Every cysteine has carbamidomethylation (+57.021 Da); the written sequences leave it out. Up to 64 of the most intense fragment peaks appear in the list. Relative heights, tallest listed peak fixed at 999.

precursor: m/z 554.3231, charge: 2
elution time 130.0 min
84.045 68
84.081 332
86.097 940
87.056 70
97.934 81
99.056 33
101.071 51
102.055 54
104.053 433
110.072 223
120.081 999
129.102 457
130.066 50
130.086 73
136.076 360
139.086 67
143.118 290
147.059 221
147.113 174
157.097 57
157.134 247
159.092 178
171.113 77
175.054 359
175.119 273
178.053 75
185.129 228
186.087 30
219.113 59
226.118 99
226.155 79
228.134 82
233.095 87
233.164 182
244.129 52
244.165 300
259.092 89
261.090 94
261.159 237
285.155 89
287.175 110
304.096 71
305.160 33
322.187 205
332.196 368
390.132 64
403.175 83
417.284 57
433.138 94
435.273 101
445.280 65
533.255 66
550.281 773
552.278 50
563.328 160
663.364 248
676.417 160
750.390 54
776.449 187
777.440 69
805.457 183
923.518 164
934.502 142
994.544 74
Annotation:
mz,ion
175.119,y1 +R
322.187,y2 +F
550.281,y4 +PM
663.364,y5 +I
776.449,y6 +L
923.518,y7 +F
185.129,b2 +LA
332.196,b3 +F
445.280,b4 +L
305.160,y2-NH3
533.255,y4-NH3
157.134,a2
417.284,a4
219.113,int(AF)
233.164,int(FL-CO)
261.159,int(FL)
86.097,imm L/I
104.053,imm M
120.081,imm F
ID: LAFLIPMFR
Confidence: very high, 99%
PTMs: none | Theoretical neutral mass: 1106.6311 Da | Precursor error: +0.5 ppm | Explained intensity: 50% | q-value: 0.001 | Source protein: Probable ATP-dependent RNA helicase DDX46 (NEMVEDRAFT_v1g164776, A7S034) | Organism: Nematostella vectensis | Specificity: one end was not made by the enzyme

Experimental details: Sample: Nematostella vectensis. The protein sample was treated with trypsin for digestion. Instrument: Q Exactive; fragmentation: HCD.